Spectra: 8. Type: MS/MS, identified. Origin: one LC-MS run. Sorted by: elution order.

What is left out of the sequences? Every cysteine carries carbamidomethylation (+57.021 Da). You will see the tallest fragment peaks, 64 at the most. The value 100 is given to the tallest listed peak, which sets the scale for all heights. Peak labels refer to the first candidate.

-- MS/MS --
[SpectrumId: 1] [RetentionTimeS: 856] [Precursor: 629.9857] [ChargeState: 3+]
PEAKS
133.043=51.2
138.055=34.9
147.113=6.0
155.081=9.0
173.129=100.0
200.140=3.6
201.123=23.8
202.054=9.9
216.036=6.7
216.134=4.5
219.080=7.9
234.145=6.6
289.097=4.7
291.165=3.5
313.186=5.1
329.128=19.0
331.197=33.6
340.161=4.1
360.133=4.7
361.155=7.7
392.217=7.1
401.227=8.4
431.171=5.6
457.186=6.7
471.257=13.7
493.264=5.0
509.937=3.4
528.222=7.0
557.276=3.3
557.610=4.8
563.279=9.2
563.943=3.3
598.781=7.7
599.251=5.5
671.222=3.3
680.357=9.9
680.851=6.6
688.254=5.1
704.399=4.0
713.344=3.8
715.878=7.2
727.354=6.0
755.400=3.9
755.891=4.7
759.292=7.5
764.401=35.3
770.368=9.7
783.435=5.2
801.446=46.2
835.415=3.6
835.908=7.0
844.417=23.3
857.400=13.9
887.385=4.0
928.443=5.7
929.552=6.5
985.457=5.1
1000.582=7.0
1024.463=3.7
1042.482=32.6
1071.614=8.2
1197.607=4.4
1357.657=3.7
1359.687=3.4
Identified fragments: 147.11 y1; 234.15 y2; 331.20 y3; 704.40 y7; 801.45 y8; 401.23 y8++; 1000.58 y10; 1071.61 y11; 680.36 y13++; 715.88 y14++; 764.40 y15++; 509.94 y15+++; 844.42 y16++; 563.28 y16+++; 201.12 b2; 361.16 b3; 216.13 y2-H2O; 313.19 y3-H2O; 783.44 y8-H2O; 392.22 y8-H2O++; 755.40 y15-H2O++; 755.89 y15-NH3++; 835.42 y16-H2O++; 835.91 y16-NH3++; 770.37 b15-H2O++; 173.13 a2; 155.08 internal PG; 200.14 internal AK; 289.10 internal CQ; 329.13 internal CPA; 360.13 internal ACQ; 431.17 internal ACQA; 457.19 internal PACQ; 471.26 internal PGTSK; 528.22 internal PACQA; 133.04 Imm-C(cam)
ID: TVCPACQAAKPGTSKPSK - 99%
Elemental formula: C78H134N24O26S2 | Share of listed intensity explained: 71%
Likely interfering peptide: AM[Oxidation]GGASGGYTTGSK (2+, m/z 630.78): 219.08 b2; 291.17 y3; 493.26 y5; 713.34 y7; 857.40 y9; 928.44 y10; 985.46 y11; 1042.48 y12

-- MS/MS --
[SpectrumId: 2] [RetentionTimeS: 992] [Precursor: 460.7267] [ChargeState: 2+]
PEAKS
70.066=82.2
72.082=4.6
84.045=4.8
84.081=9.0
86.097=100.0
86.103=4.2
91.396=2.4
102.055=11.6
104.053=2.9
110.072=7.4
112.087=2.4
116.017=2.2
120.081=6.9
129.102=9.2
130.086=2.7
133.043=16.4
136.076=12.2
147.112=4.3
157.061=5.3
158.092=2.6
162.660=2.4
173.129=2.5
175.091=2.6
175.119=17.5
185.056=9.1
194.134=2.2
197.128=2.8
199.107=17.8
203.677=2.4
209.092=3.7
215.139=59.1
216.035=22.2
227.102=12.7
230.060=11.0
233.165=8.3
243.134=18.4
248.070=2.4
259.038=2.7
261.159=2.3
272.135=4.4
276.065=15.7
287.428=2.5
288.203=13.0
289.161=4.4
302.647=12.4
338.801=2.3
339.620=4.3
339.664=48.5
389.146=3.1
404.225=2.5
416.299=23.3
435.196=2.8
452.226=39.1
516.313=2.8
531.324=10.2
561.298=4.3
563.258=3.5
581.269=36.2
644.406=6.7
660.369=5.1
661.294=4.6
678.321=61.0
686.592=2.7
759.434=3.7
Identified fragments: 175.12 y1; 289.16 y2; 452.23 y3; 581.27 y4; 678.32 y5; 339.66 y5++; 243.13 b2; 158.09 y1-NH3; 272.14 y2-NH3; 435.20 y3-NH3; 563.26 y4-H2O; 661.29 y5-NH3; 215.14 a2; 199.11 internal EP-CO; 209.09 internal EP-H2O; 227.10 internal EP; 70.07 Imm-P; 84.05 Imm-E-H2O; 86.10 Imm-L/I; 102.06 Imm-E; 112.09 Imm-R-NH3; 136.08 Imm-Y
ID: LEPEYNR - 99%
Elemental formula: C40H61N11O14 | Share of listed intensity explained: 67%
Likely interfering peptide: CDLDIRK (2+, m/z 460.24): 147.11 y1; 276.07 b2; 389.15 b3; 416.30 y3; 531.32 y4; 644.41 y5; 759.43 y6

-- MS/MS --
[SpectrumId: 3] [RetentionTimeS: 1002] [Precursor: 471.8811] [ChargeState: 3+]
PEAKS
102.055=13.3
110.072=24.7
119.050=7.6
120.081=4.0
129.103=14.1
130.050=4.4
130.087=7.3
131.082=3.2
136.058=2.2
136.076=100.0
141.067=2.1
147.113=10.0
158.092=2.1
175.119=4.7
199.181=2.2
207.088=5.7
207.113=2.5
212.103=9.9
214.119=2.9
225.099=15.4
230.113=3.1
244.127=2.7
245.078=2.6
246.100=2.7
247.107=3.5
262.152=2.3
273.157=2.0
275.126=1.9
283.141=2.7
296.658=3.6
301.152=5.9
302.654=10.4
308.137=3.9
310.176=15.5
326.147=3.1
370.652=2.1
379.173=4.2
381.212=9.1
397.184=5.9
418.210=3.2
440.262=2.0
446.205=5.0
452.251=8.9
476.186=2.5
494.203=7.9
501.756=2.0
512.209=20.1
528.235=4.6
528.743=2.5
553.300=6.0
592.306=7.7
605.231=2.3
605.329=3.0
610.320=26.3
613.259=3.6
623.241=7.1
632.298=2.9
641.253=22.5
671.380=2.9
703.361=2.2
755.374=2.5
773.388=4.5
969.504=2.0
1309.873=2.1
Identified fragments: 147.11 y1; 310.18 y2; 381.21 y3; 452.25 y4; 553.30 y5; 610.32 y6; 773.39 y7; 225.10 b2; 326.15 b3; 397.18 b4; 512.21 b5; 641.25 b6; 129.10 y1-H2O; 130.09 y1-NH3; 592.31 y6-H2O; 296.66 y6-H2O++; 755.37 y7-H2O; 207.09 b2-H2O; 308.14 b3-H2O; 379.17 b4-H2O; 494.20 b5-H2O; 623.24 b6-H2O; 613.26 a6; 212.10 internal GTA-H2O; 230.11 internal GTA; 244.13 internal TAA; 245.08 internal DE; 301.15 internal GTAA; 102.06 Imm-E; 110.07 Imm-H; 136.08 Imm-Y
ID: HSTADEYGTAAYK - 99%
Elemental formula: C61H88N16O23 | Share of listed intensity explained: 78%

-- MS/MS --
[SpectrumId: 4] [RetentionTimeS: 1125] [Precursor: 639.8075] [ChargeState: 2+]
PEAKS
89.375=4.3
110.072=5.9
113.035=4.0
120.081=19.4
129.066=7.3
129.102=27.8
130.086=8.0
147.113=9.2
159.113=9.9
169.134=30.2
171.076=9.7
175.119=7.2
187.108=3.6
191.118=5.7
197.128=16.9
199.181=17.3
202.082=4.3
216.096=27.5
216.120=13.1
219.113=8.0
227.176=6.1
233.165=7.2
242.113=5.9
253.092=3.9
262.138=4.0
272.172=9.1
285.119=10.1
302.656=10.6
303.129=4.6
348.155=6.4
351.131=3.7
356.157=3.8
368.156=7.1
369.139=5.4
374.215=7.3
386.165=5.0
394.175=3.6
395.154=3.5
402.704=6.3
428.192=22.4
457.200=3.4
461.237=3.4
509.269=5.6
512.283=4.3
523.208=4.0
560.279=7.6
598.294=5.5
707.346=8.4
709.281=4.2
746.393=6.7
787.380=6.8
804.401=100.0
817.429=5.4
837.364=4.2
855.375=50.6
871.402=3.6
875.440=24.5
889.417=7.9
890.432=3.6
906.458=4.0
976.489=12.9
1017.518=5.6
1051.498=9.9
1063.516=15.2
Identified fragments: 175.12 y1; 374.22 y3; 560.28 y5; 707.35 y6; 804.40 y7; 402.70 y7++; 875.44 y8; 976.49 y9; 1063.52 y10; 216.10 b2; 303.13 b3; 787.38 y7-NH3; 285.12 b3-H2O; 386.17 b4-H2O; 457.20 b5-H2O; 120.08 Imm-F
ID: TNSTAPFGEQAR - 99%
Elemental formula: C53H83N17O20 | Share of listed intensity explained: 39%
Likely interfering peptide: ILPVPCHQGEK (2+, m/z 639.34): 147.11 y1; 227.18 b2; 461.24 y4; 598.29 y5; 855.38 y7; 1051.50 y9

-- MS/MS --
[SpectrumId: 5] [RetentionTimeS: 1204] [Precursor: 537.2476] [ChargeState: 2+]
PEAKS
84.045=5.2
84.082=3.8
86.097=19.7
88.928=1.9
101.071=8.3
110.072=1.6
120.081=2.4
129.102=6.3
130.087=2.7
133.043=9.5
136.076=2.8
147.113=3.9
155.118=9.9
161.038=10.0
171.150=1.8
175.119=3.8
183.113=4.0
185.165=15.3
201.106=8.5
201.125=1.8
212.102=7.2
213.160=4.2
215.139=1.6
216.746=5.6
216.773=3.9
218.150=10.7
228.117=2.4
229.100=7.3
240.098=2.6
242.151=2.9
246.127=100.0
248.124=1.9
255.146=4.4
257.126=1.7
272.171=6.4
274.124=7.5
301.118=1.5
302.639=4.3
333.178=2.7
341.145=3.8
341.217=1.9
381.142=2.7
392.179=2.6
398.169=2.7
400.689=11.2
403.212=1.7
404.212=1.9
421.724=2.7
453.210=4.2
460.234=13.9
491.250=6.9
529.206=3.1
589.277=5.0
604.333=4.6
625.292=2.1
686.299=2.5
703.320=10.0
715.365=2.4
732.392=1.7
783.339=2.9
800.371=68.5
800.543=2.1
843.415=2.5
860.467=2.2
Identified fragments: 175.12 y1; 272.17 y2; 403.21 y3; 460.23 y4; 589.28 y5; 703.32 y6; 800.37 y7; 400.69 y7++; 274.12 b2; 255.15 y2-NH3; 686.30 y6-NH3; 783.34 y7-NH3; 392.18 y7-NH3++; 133.04 a1; 246.13 a2; 201.11 internal MP-CO; 212.10 internal PN; 229.10 internal MP; 341.15 internal PNE; 398.17 internal PNEG; 529.21 internal PNEGM; 84.05 Imm-E-H2O; 86.10 Imm-L/I
ID: CIPNEGMPR - 99%
Elemental formula: C43H72N14O14S2 | Share of listed intensity explained: 66%

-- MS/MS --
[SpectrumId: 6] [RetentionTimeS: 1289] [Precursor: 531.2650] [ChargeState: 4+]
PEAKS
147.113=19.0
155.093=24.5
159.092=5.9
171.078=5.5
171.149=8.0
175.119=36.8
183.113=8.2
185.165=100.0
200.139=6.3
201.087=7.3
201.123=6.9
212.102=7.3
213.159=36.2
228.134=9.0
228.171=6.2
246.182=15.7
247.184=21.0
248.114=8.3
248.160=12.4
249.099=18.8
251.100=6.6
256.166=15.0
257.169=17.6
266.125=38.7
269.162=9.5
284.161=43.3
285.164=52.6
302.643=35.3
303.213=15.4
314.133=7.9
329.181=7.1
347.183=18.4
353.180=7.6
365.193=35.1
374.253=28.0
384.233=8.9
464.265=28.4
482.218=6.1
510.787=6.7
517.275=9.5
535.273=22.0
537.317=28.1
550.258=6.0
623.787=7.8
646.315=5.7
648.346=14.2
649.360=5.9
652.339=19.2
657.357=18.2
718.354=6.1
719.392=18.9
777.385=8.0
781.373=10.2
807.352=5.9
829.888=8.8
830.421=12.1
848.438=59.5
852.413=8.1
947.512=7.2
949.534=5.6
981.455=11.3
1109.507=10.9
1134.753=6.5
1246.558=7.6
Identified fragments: 175.12 y1; 303.21 y2; 374.25 y3; 537.32 y4; 269.16 y4++; 652.34 y5; 781.37 y6; 852.41 y7; 981.46 y8; 1109.51 y9; 1246.56 y10; 623.79 y10++; 829.89 y14++; 266.13 b2; 365.19 b3; 464.27 b4; 648.35 b6; 777.39 b7; 248.11 b2-H2O; 249.10 b2-NH3; 347.18 b3-H2O; 284.16 internal VPS; 314.13 internal PSE; 550.26 internal PSEVH
ID: HQVVPSEVHQEAEDYAKR - 99%
Elemental formula: C91H140N28O31 | Share of listed intensity explained: 40%

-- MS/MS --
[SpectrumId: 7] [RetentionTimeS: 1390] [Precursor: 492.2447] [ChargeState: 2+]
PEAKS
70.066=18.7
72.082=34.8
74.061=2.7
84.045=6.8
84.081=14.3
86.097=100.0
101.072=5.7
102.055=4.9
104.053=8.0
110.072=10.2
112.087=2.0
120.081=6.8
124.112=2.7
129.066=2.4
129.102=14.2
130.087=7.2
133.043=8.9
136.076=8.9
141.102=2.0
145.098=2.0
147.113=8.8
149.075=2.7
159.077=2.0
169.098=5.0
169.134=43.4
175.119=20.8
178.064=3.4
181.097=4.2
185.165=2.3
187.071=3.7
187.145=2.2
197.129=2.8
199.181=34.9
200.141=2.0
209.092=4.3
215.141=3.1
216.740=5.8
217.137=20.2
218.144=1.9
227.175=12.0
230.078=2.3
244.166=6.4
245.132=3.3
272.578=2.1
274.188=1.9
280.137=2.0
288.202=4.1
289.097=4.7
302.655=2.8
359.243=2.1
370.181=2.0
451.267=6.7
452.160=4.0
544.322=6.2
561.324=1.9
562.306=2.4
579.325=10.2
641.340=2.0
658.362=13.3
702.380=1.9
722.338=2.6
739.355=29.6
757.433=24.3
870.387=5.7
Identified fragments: 175.12 y1; 288.20 y2; 451.27 y3; 579.33 y4; 739.36 y5; 370.18 y5++; 870.39 y6; 245.13 b2; 217.14 a2; 452.16 internal CQY; 84.05 Imm-Q-NH3; 86.10 Imm-L/I; 101.07 Imm-Q; 104.05 Imm-M; 112.09 Imm-R-NH3; 133.04 Imm-C(cam); 136.08 Imm-Y
ID: LMCQYIR - 99%
Elemental formula: C42H70N12O11S2 | Share of listed intensity explained: 42%

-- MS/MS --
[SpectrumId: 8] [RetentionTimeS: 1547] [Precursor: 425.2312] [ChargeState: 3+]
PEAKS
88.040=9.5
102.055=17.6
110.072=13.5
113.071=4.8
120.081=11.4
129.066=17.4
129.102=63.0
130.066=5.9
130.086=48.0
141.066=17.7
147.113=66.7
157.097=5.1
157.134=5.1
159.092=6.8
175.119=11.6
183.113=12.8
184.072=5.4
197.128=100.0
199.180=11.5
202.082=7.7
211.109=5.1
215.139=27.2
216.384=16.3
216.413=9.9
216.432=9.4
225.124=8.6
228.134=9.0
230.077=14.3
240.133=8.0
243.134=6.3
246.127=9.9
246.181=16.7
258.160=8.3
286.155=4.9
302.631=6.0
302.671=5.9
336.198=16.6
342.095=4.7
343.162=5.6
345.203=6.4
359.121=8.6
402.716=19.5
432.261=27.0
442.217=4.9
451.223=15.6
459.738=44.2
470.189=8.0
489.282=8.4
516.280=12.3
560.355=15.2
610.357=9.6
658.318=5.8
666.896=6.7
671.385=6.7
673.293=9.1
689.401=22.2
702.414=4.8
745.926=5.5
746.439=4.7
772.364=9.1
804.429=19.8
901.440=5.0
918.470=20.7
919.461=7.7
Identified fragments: 147.11 y1; 246.18 y2; 432.26 y3; 560.36 y4; 689.40 y5; 345.20 y5++; 804.43 y6; 402.72 y6++; 918.47 y7; 459.74 y7++; 516.28 y8++; 243.13 b2; 129.10 y1-H2O; 130.09 y1-NH3; 671.39 y5-H2O; 336.20 y5-H2O++; 901.44 y7-NH3; 451.22 y7-NH3++; 225.12 b2-H2O; 102.06 a1; 215.14 a2; 202.08 internal ND-CO; 228.13 internal IN; 230.08 internal ND; 258.16 internal WV-CO; 286.16 internal WV; 343.16 internal IND; 359.12 internal NDE; 88.04 Imm-D; 159.09 Imm-W
ID: ELINDEKWVK - 99%
Elemental formula: C58H92N14O18 | Share of listed intensity explained: 59%

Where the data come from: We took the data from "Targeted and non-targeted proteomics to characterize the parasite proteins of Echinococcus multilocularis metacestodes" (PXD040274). organism=Echinococcus multilocularis. Conditions of this sample: material: metacestode vesicle tissue; method: nanoLC C18, Q Exactive, data-dependent label-free. The proteins were cleaved with trypsin. The fragmentation method was HCD.